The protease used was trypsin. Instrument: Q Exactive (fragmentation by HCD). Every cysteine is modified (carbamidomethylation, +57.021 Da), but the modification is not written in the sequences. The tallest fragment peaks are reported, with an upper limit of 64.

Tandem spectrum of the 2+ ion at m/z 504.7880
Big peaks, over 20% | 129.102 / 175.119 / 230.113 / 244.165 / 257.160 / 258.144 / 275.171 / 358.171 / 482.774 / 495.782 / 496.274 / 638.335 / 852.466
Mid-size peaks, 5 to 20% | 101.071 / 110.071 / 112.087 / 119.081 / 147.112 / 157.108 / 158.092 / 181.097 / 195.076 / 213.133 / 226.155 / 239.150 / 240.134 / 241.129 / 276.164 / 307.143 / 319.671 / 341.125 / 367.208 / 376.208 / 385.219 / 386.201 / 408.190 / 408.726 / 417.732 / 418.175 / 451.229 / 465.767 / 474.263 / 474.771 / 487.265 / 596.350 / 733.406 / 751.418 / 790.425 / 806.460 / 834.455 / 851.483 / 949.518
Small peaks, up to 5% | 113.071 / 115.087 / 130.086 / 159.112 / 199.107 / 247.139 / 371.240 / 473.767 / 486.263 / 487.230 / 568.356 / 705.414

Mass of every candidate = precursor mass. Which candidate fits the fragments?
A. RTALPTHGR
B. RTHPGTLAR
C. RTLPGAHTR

C = RTLPGAHTR.

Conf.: high
Peaks accounted for:
- y1, 175.119
- y2, 276.164
- y6, 638.335
- y6++, 319.671
- y7, 751.418
- y8, 852.466
- b3, 371.240
- b6, 596.350
- b7, 733.406
- b7++, 367.208
- b8, 834.455
- b8++, 417.732
- y1-H2O, 157.108
- y1-NH3, 158.092
- b2-NH3, 241.129
- b8-H2O++, 408.726
- a6, 568.356
- a7, 705.414
- a8, 806.460
- precursor-H2O++, 495.782
- precursor-NH3++, 496.274
- imm. H, 110.071
- imm. R-NH3, 112.087